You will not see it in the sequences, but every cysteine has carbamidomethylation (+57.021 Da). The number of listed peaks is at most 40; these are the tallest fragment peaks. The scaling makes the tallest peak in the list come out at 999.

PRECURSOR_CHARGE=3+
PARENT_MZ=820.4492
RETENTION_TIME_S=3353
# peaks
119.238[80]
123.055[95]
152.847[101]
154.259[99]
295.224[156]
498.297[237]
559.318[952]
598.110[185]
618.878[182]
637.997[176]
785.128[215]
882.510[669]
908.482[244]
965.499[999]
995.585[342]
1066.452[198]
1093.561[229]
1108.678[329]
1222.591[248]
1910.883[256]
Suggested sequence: LLREELQLLQEQGSYVGEVVR via the M+1 peak (confidence 90%)
Formula: C108H180N30O35
Theoretical neutral mass: 2457.3227 Da
Protein match: 26S proteasome regulatory subunit 8 (PSMC5, P62195)
Residues: 58-78
Species: Homo sapiens
Order not fixed by the main ion series: L1-Q7, S14-V16, G17-R21
Fragment annotation:
965.50 y9
559.32 y5
882.51 b7
995.59 b8
1108.68 b9
1222.59 y11
908.48 y8
498.30 b8(2+)
1093.56 y10
618.88 b10(2+)

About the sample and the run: Source species: Homo sapiens. The proteins underwent trypsin digestion. Ions fragmented via HCD.